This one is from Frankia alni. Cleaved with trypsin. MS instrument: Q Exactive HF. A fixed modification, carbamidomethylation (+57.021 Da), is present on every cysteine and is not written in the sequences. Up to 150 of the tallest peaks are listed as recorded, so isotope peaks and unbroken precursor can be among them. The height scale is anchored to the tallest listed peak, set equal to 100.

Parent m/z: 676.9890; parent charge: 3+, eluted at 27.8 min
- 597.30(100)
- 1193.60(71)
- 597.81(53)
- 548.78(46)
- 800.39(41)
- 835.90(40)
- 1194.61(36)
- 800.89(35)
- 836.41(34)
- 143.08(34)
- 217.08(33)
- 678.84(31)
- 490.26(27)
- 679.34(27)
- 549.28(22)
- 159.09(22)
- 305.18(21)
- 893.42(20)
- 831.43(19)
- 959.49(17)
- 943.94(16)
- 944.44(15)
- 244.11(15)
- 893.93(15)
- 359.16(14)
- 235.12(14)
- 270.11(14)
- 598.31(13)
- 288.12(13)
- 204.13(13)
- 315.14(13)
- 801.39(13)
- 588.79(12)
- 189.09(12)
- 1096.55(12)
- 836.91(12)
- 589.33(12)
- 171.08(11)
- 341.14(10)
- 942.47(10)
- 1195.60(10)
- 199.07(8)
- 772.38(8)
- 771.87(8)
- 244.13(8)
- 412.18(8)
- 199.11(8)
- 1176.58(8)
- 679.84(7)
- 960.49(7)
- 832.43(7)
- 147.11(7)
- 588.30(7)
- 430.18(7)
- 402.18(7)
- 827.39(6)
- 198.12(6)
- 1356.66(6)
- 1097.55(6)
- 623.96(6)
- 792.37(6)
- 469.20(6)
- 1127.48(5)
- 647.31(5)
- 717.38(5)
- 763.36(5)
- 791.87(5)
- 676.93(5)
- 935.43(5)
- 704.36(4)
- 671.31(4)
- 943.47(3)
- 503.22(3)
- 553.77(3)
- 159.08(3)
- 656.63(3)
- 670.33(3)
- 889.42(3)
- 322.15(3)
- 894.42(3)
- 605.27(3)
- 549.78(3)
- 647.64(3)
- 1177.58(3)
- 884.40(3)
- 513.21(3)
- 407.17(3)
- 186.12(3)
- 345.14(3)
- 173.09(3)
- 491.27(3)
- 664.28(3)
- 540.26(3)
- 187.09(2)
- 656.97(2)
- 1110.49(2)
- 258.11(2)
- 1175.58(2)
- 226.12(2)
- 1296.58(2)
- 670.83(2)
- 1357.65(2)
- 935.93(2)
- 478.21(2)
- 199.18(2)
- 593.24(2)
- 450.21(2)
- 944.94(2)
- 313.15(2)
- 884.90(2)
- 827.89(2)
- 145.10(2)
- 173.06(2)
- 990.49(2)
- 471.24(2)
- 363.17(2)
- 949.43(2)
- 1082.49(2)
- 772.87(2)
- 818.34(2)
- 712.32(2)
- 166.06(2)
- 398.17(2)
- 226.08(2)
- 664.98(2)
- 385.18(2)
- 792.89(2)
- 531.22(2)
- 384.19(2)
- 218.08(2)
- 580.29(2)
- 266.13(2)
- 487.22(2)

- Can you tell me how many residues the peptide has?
  It contains 19 residues.

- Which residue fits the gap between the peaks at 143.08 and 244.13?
  Subtraction gives 101.05, which matches the residue mass of threonine (T) (101.05).

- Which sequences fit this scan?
  - AATDAGWYPHQNQVGQTGK [0.99]

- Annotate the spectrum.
  143.08 = b2, 145.10 = int AT-CO, 147.11 = y1, 159.08 = int TG, 159.09 = Imm-W, 173.09 = int AT, 186.12 = y2-H2O, 189.09 = int TD-CO, 199.07 = int TD-H2O, 204.13 = y2, 217.08 = int TD, 218.08 = int TD isotope, 226.12 = b3-H2O, 235.12 = int PH, 244.11 = int GW, 244.13 = b3, 266.13 = int HQ, 270.11 = int ATD-H2O, 288.12 = int ATD, 305.18 = y3, 315.14 = int AGW, 341.14 = b4-H2O, 345.14 = int TDAG, 359.16 = b4, 363.17 = int PHQ, 407.17 = int GWY, 412.18 = b5-H2O, 469.20 = b6-H2O, 471.24 = y9-H2O++, 487.22 = b6, 490.26 = y5, 491.27 = y5 isotope, 540.26 = y10-NH3++, 548.78 = y10++, 549.28 = y10++ isotope, 549.78 = y10++ 2nd isotope, 588.30 = y11-H2O++, 588.79 = y11-NH3++, 589.33 = y6, 597.30 = y11++, 597.81 = y11++ isotope, 598.31 = y11++ 2nd isotope, 670.33 = y12-NH3++, 670.83 = y12-NH3++ isotope, 671.31 = parent-NH3+++, 678.84 = y12++, 679.34 = y12++ isotope, 679.84 = y12++ 2nd isotope, 717.38 = y7, 763.36 = y13-NH3++, 771.87 = y13++, 772.38 = y13++ isotope, 772.87 = y13++ 2nd isotope, 791.87 = y14-NH3++, 792.37 = y14-NH3++ isotope, 800.39 = y14++, 800.89 = y14++ isotope, 801.39 = y14++ 2nd isotope, 818.34 = b8-H2O, 827.39 = y15-NH3++, 827.89 = y15-NH3++ isotope, 831.43 = y8, 832.43 = y8 isotope, 835.90 = y15++, 836.41 = y15++ isotope, 836.91 = y15++ 2nd isotope, 893.42 = y16++, 893.93 = y16++ isotope, 894.42 = y16++ 2nd isotope, 935.43 = y17-NH3++, 935.93 = y17-NH3++ isotope, 942.47 = y9-NH3, 943.47 = y9-NH3 isotope, 943.94 = y17++, 944.44 = y17++ isotope, 944.94 = y17++ 2nd isotope, 959.49 = y9, 960.49 = y9 isotope, 1096.55 = y10, 1097.55 = y10 isotope, 1175.58 = y11-H2O, 1176.58 = y11-NH3, 1193.60 = y11, 1194.61 = y11 isotope, 1356.66 = y12